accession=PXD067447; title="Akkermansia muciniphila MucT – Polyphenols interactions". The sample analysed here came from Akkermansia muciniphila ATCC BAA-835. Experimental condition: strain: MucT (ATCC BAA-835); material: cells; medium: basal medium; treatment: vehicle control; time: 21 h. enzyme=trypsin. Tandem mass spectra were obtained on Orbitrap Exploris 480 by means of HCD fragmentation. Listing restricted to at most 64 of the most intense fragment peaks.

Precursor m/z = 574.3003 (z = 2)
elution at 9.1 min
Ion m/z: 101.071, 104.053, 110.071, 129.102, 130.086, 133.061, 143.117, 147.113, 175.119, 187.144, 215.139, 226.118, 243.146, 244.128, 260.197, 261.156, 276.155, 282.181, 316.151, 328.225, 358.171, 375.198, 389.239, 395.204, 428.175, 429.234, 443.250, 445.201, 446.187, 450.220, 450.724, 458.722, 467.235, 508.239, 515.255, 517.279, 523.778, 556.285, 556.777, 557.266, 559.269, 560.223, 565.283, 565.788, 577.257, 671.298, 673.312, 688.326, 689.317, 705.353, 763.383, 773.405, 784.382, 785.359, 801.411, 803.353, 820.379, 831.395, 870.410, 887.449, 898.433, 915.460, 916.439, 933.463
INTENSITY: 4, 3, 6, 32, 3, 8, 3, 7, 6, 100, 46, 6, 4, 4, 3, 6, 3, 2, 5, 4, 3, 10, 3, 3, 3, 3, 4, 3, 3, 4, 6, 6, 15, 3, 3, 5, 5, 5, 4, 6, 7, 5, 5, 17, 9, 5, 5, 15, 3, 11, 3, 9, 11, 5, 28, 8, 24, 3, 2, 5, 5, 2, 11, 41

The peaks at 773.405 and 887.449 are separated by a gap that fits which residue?
Delta = 114.044; match: asparagine (N) (residue mass 114.043).

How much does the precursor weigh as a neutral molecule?
1146.586 Da [(m/z − 1.00728) × 2].

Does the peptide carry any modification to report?
No modifications to list.

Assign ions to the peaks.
{"133.06": "y1", "261.16": "y2", "375.20": "y3", "577.26": "y5", "705.35": "y6", "820.38": "y7", "933.46": "y8", "467.24": "y8^2", "523.78": "y9^2", "215.14": "b2", "328.23": "b3", "443.25": "b4", "773.41": "b7", "887.45": "b8", "243.15": "y2-H2O", "244.13": "y2-NH3", "358.17": "y3-NH3", "688.33": "y6-NH3", "803.35": "y7-NH3", "915.46": "y8-H2O", "916.44": "y8-NH3", "458.72": "y8-NH3^2", "187.14": "a2", "565.79": "parent-NH3^2", "445.20": "int. KSDN", "446.19": "int. DKSD"}

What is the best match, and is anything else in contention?
TLLDKSDNKN - 99%